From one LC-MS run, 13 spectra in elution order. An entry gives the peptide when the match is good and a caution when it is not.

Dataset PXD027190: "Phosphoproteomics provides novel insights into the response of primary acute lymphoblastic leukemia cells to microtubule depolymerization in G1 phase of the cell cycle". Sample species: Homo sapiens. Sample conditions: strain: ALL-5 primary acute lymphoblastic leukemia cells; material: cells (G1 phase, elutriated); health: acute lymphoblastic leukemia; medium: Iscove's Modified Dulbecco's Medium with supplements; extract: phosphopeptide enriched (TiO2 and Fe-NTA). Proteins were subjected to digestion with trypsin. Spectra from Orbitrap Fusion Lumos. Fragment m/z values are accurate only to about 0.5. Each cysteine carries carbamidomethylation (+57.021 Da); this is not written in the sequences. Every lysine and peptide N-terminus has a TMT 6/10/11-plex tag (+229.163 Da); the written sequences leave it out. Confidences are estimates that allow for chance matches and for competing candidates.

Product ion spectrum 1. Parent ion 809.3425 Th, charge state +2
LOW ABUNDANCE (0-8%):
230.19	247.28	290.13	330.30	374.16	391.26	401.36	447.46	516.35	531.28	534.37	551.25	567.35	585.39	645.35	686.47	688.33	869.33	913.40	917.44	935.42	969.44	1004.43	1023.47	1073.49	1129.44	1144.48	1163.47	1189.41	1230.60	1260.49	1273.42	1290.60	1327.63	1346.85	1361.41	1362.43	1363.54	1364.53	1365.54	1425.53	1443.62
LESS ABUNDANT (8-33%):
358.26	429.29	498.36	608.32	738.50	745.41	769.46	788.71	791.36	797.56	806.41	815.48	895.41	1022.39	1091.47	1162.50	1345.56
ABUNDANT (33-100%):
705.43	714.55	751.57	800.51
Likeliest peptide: QASS(+79.97)ETPGCTDR
Confidence: 60%
Other possibilities: QAS(+79.97)SETPGCTDR, probability 40%
Interpreted peaks (best match): 705.43 is y6, 800.51 is precursor-H2O++, 714.55 is b5-H3PO4, 815.48 is b6-H3PO4, 498.36 is b3-H2O, 1345.56 is b11-H3PO4, 358.26 is b1, 895.41 is b6-H2O, 1162.50 is y11-H3PO4, 1091.47 is y10-H3PO4, 806.41 is y7, 429.29 is b2, 608.32 is y5, 330.30 is a1, 688.33 is y6-NH3, 1443.62 is b11, 585.39 is b4-H3PO4, 913.40 is b6, 935.42 is y8, 1129.44 is b9-H3PO4, 401.36 is a2, 969.44 is b8-H3PO4, 1189.41 is y10, 391.26 is y3, 1004.43 is y9-H3PO4, 1163.47 is y11-H3PO4 13C, 1260.49 is y11, 551.25 is y4, 516.35 is b3, 917.44 is y8-H2O, 290.13 is y2, 1230.60 is b10-H3PO4

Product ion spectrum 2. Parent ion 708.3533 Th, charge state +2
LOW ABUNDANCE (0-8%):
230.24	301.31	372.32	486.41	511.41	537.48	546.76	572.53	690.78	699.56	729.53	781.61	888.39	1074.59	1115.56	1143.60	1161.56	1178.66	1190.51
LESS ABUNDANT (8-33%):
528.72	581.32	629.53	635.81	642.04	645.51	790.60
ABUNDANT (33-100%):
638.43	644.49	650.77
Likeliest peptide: AARPSSFQS(+79.97)R
Confidence: 50%
Other possibilities: AARPSS(+79.97)FQSR, probability 25%; AARPS(+79.97)SFQSR, probability 15%
Interpreted peaks (best match): 528.72 is b3 or b8-H2O++, 790.60 is y7-H3PO4, 699.56 is precursor-H2O++, 572.53 is b9-H3PO4++, 781.61 is b6-H2O, 1143.60 is b9-H3PO4, 888.39 is y7, 301.31 is b1, 511.41 is b3-NH3, 1074.59 is b8, 1115.56 is y9

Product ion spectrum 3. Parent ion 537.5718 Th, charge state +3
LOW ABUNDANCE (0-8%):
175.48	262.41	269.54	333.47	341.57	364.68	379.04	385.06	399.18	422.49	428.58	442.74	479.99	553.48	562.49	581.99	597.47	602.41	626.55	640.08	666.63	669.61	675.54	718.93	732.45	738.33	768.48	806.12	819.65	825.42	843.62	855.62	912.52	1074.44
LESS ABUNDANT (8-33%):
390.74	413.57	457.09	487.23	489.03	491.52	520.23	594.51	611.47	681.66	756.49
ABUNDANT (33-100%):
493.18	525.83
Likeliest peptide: QS(+79.97)SGSSSSGFGASR
Confidence: 45%
Other possibilities: QSS(+79.97)GSSSSGFGASR, probability 40%; QSSGS(+79.97)SSSGFGASR, probability 10%
Interpreted peaks (best match): 594.51 is y6, 491.52 is y11-H2O++, 611.47 is b10++, 457.09 is b7-H2O++, 681.66 is y7, 413.57 is b6-H2O++, 489.03 is b9-H3PO4++, 756.49 is b5, 675.54 is b12++, 428.58 is y9++, 640.08 is b11++, 562.49 is b10-H3PO4++, 333.47 is y3, 262.41 is y2, 385.06 is y8++, 843.62 is b6, 768.48 is y8, 341.57 is y7++, 718.93 is b13++, 626.55 is b12-H3PO4++, 669.61 is b4, 855.62 is y9

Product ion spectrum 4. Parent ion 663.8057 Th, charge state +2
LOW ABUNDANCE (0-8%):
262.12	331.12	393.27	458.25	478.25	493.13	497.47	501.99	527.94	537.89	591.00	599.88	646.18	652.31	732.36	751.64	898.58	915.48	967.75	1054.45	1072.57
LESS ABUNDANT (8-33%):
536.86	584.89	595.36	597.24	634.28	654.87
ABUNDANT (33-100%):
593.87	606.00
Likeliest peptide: YSDRFS(+79.97)SR
Confidence: 75%
Other possibilities: YSDRFSS(+79.97)R, probability 25%
Interpreted peaks (best match): 595.36 is b3, 654.87 is precursor-H2O++, 634.28 is y5-H3PO4, 527.94 is b7-H3PO4++, 732.36 is y5, 478.25 is y4-H3PO4, 393.27 is b1, 898.58 is b5, 331.12 is y3-H3PO4

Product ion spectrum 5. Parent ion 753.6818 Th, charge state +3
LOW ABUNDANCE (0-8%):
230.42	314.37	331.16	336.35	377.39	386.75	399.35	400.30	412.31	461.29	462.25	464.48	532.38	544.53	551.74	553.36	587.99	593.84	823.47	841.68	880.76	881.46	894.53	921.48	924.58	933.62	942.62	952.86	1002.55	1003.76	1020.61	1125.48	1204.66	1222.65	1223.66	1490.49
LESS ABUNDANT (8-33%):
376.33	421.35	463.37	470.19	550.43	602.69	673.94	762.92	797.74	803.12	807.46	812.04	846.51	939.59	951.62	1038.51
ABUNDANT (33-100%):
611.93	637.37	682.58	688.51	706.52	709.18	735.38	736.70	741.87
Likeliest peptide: TS(+79.97)RDTS(+79.97)PSSGSAVSSSK
Confidence: 90%
Other possibilities: T(+79.97)SRDTS(+79.97)PSSGSAVSSSK, probability 5%
Interpreted peaks (best match): 637.37 is y4, 611.93 is y11++, 812.04 is b13++, 939.59 is b6-H3PO4, 550.43 is y3, 463.37 is y2, 846.51 is b14-H2O++, 807.46 is y6, 951.62 is y8, 1038.51 is y9, 803.12 is b13-H2O++ or y14++, 376.33 is y1, 470.19 is a2 or b6-H3PO4++, 1222.65 is y11, 894.53 is y7, 587.99 is y15+++, 881.46 is y15++, 336.35 is b4-H3PO4++, 1204.66 is y11-H2O, 377.39 is y1 13C, 386.75 is b5-H3PO4++, 1223.66 is y11 13C, 464.48 is y2 13C

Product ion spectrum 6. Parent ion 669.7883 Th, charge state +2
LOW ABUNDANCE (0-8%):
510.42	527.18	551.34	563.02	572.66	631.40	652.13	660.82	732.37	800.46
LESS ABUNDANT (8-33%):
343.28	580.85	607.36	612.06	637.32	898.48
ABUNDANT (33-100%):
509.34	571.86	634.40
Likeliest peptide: ASYT(+79.97)PS(+79.97)PAR
Confidence: 80%
Other possibilities: AS(+79.97)YTPS(+79.97)PAR, probability 15%
Interpreted peaks (best match): 634.40 is b4-H3PO4, 509.34 is y5-H3PO4, 607.36 is y5, 343.28 is y3, 898.48 is b6-H3PO4, 660.82 is precursor-H2O++, 732.37 is b4, 510.42 is y5-H3PO4 13C, 551.34 is b3

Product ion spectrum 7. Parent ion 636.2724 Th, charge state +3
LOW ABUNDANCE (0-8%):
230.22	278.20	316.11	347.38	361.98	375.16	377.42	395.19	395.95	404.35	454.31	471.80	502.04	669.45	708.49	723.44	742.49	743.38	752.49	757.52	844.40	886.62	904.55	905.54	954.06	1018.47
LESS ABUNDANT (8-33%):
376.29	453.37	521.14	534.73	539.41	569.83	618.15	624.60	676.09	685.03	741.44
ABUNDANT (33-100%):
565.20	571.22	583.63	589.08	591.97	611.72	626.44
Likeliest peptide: SHTS(+79.97)S(+79.97)NYDSYK
Confidence: 75%
Other possibilities: SHT(+79.97)SS(+79.97)NYDSYK, probability 10%; SHT(+79.97)S(+79.97)SNYDSYK, probability 10%
Interpreted peaks (best match): 583.63 is b7++, 626.44 is y3, 741.44 is y4, 539.41 is y2, 376.29 is y1, 534.73 is b7-H3PO4++, 685.03 is b9++, 757.52 is b10-H2O++, 904.55 is y5, 742.49 is y4 13C, 723.44 is y4-H2O, 377.42 is y1 13C, 361.98 is b4++, 1018.47 is y6

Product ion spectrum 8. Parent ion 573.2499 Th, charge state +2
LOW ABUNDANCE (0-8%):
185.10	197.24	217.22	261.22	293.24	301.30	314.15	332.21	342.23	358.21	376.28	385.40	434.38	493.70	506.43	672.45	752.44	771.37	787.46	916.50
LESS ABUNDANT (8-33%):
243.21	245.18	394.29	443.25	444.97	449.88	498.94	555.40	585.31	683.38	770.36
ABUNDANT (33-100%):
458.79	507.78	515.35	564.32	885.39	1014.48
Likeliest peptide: ANS(+79.97)TSDEL
Confidence: 95%
Interpreted peaks: 1014.48 is b7, 885.39 is b6, 770.36 is b5, 683.38 is b4, 585.31 is b4-H3PO4, 243.21 is y2-H2O, 916.50 is b7-H3PO4, 261.22 is y2, 376.28 is y3, 358.21 is y3-H2O, 787.46 is b6-H3PO4, 752.44 is b5-H2O, 672.45 is b5-H3PO4, 301.30 is b1, 771.37 is b5 13C

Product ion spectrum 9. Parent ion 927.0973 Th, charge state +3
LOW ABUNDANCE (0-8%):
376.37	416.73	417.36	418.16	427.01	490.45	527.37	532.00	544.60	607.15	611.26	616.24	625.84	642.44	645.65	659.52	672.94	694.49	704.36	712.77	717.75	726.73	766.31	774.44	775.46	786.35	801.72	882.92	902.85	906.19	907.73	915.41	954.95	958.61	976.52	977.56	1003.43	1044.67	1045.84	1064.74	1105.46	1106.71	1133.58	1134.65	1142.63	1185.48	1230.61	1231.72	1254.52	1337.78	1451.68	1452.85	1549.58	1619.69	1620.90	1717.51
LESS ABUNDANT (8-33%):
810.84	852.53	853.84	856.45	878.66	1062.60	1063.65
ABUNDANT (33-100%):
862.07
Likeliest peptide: STLQDSDEYS(+79.97)NPAPLPLDQHSR
Confidence: 70%
Other possibilities: STLQDS(+79.97)DEYSNPAPLPLDQHSR, probability 25%
Interpreted peaks (best match): 1062.60 is y9, 852.53 is y7, 810.84 is b13-H3PO4++, 853.84 is y15-H3PO4++, 1063.65 is y9 13C, 532.00 is y9++, 616.24 is y11++, 774.44 is b5, 915.41 is b15-H3PO4++, 427.01 is y7++, 1105.46 is b8, 1451.68 is b11-H3PO4, 527.37 is y4, 1230.61 is y11, 976.52 is b7, 659.52 is b4, 672.94 is y12++, 1044.67 is y9-H2O, 1452.85 is b11-H3PO4 13C, 1231.72 is y11 13C, 977.56 is b7 13C, 1045.84 is y9-H2O 13C, 1619.69 is b13-H3PO4

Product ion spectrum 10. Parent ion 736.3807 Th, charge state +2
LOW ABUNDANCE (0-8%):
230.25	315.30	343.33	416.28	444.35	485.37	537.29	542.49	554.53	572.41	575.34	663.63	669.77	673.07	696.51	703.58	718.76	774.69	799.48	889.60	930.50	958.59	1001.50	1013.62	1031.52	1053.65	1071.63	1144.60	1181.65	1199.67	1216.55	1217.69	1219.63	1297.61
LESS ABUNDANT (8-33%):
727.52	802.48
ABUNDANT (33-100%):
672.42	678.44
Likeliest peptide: LTMQVSS(+79.97)LQR
Confidence: 95%
Interpreted peaks: 727.52 is precursor-H2O++, 802.48 is b5, 703.58 is b4, 1031.52 is y9-H3PO4, 958.59 is b7-H3PO4, 343.33 is b1, 416.28 is y3, 889.60 is b6, 575.34 is b3, 444.35 is b2, 930.50 is y8-H3PO4, 572.41 is y5-H3PO4, 1199.67 is b9-H3PO4, 1071.63 is b8-H3PO4, 799.48 is y7-H3PO4, 315.30 is a1, 485.37 is y4-H3PO4

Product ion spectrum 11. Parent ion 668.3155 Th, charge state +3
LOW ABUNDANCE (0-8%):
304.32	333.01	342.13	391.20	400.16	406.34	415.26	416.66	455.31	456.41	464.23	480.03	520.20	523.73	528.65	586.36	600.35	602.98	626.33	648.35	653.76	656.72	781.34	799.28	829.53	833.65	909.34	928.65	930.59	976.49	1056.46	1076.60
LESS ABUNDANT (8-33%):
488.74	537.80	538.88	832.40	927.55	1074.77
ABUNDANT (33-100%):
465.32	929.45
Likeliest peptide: TS(+79.97)SLTQFPPSQSEER
Confidence: 45%
Other possibilities: TSS(+79.97)LTQFPPSQSEER, probability 40%; T(+79.97)SSLTQFPPSQSEER, probability 15%
Interpreted peaks (best match): 465.32 is y8++, 929.45 is y8, 1074.77 is b7, 538.88 is y9++, 927.55 is b6, 488.74 is b7-H3PO4++, 832.40 is y7, 930.59 is y8 13C, 976.49 is b7-H3PO4, 602.98 is y10++, 909.34 is b6-H2O, 1076.60 is y9, 781.34 is b5-H2O, 520.20 is y4, 829.53 is b6-H3PO4, 600.35 is b4-H3PO4, 928.65 is b6 13C

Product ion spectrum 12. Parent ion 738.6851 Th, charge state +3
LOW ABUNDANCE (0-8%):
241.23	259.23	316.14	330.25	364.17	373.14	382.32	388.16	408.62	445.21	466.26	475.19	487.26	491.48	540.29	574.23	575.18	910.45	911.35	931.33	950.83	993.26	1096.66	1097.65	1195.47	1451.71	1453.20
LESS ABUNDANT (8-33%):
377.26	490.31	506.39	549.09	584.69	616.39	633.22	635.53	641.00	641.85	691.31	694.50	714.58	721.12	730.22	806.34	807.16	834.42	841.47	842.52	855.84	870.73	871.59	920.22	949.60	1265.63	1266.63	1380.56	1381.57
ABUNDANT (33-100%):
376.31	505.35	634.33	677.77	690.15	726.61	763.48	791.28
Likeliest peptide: FISTYS(+79.97)WADAEEEK
Confidence: 85%
Other possibilities: FIS(+79.97)TYSWADAEEEK, probability 10%
Interpreted peaks (best match): 634.33 is y3, 505.35 is y2, 376.31 is y1, 726.61 is b10++, 677.77 is b10-H3PO4++, 791.28 is b11++, 763.48 is y4, 549.09 is b7-H3PO4++, 641.85 is b9-H3PO4++, 584.69 is b8-H3PO4++, 855.84 is b12++, 949.60 is y6, 806.34 is b12-H3PO4++, 920.22 is b13++, 506.39 is y2 13C, 841.47 is b5, 633.22 is b8++, 490.31 is b2, 1265.63 is b8, 616.39 is y3-H2O, 834.42 is y5, 1266.63 is b8 13C, 1380.56 is b9, 870.73 is y13-H3PO4++ or b13-H3PO4++, 1381.57 is b9 13C, 487.26 is y2-H2O, 1096.66 is b7-H3PO4, 1451.71 is b10, 475.19 is y6++, 1097.65 is b7-H3PO4 13C, 491.48 is b2 13C, 382.32 is y4++

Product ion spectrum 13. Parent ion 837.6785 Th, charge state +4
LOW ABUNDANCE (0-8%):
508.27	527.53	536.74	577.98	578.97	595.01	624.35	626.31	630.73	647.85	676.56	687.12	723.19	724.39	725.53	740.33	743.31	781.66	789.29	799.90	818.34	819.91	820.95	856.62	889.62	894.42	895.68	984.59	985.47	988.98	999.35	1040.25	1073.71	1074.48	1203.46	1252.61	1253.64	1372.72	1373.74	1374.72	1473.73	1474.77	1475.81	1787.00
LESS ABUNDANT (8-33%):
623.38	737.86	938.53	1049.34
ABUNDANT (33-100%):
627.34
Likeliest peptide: EAEALLQSMGLTPESPIVPPPM(+15.99)S(+79.97)PSSK
Confidence: 90%
Other possibilities: EAEALLQSMGLTPESPIVPPPM(+15.99)SPSS(+79.97)K, probability 5%
Interpreted peaks (best match): 737.86 is b12++, 577.98 is y9-H3PO4++, 687.12 is b11++, 1474.77 is b12 13C, 988.98 is y16++, 1473.73 is b12, 781.66 is y12++, 1372.72 is b11, 1252.61 is y9, 894.42 is b15++, 999.35 is b17++, 1373.74 is b11 13C, 1787.00 is b15